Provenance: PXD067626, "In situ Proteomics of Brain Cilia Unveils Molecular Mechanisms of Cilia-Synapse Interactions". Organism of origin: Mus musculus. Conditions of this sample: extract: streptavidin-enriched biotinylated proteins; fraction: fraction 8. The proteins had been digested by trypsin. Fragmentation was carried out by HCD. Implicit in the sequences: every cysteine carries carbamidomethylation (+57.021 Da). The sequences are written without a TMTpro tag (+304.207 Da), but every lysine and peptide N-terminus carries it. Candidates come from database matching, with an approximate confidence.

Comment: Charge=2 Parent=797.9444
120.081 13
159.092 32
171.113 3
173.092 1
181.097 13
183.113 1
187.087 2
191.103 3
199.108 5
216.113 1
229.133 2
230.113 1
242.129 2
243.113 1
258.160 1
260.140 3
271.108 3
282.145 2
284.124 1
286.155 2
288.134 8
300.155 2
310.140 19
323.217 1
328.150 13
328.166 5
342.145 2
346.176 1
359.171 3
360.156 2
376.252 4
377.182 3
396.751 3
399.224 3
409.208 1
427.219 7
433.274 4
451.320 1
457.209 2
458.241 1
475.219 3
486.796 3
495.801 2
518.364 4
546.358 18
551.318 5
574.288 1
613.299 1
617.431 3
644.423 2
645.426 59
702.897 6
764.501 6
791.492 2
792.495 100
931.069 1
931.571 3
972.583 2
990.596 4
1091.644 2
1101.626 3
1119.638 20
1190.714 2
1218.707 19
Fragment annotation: 191.103 [y2 +TA], 377.182 [y3 +W], 376.252 [b1 +A], 433.274 [b2 +G], 546.358 [b3 +L], 645.426 [b4 +V], 792.495 [b5 +F], 990.596 [b7 +PT], 1119.638 [b8 +E], 1218.707 [b9 +V], 173.092 [y2-H2O], 359.171 [y3-H2O], 458.241 [y4-H2O], 972.583 [b7-H2O], 1101.626 [b8-H2O], 518.364 [a3], 617.431 [a4], 764.501 [a5], 1091.644 [a8], 1190.714 [a9], 171.113 [GL internal], 181.097 [PT-H2O internal], 199.108 [PT internal], 258.160 [VW-CO internal], 260.140 [WT-CO internal], 286.155 [VW internal], 288.134 [WT internal], 310.140 [PTE-H2O internal], 328.150 [PTE internal], 328.166 [FPT-H2O internal], 346.176 [FPT internal], 427.219 [PTEV internal], 475.219 [FPTE internal], 613.299 [PTEVW internal], 120.081 [F immonium], 159.092 [W immonium]
Candidates, best first:
1. AGLVFPTEVWTA [99%]
Mods: only the fixed ones | Chemical formula: C70[13C]7H116N14[15N]2O20 | Mass error: +0.9 ppm | Intensity explained: 87% | Bonds covered: 9 of 11 | Protein: Neurexin-1 (Nrxn1, Q9CS84) | Organism: Mus musculus | Order taken from the database: P6-T7, T11-A12